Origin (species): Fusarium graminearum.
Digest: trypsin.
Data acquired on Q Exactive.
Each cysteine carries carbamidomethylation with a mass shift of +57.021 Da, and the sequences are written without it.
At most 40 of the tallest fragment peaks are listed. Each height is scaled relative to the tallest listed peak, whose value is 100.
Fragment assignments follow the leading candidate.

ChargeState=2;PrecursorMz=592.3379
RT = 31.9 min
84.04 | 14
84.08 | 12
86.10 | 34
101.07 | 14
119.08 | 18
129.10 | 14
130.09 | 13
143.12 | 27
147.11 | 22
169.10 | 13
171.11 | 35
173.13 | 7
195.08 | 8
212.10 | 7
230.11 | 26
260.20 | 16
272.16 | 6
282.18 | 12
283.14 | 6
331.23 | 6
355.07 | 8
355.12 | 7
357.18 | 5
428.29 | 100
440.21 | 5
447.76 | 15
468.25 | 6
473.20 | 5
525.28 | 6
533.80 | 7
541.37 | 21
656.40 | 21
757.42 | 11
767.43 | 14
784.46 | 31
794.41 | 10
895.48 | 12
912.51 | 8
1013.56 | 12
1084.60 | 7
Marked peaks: 147.11 [y1]; 260.20 [y2]; 331.23 [y3]; 428.29 [y4]; 541.37 [y5]; 656.40 [y6]; 784.46 [y7]; 912.51 [y8]; 1013.56 [y9]; 1084.60 [y10]; 171.11 [b2]; 272.16 [b3]; 129.10 [y1-H2O]; 130.09 [y1-NH3]; 767.43 [y7-NH3]; 895.48 [y8-NH3]; 447.76 [y8-H2O 2+]; 533.80 [y10-H2O 2+]; 143.12 [a2]; 169.10 [internal PA]; 212.10 [internal TQ-H2O]; 230.11 [internal TQ]; 282.18 [internal IPA]; 357.18 [internal QDI]; 473.20 [internal TQQD]; 84.04 [imm. Q-NH3]; 84.08 [imm. K-NH3]; 86.10 [imm. L/I]; 101.07 [imm. Q]
Call: VATQQDIPALK (prob. 0.99)
PTMs: none
Chemical formula: C52H90N14O17
Calculated monoisotopic mass: 1182.6608 Da
Precursor mass error: +0.3 ppm
Intensity explained: 85%
Bond coverage: 10 of 10
Observed mass: 1182.661 Da
Residues whose order the peaks leave open: none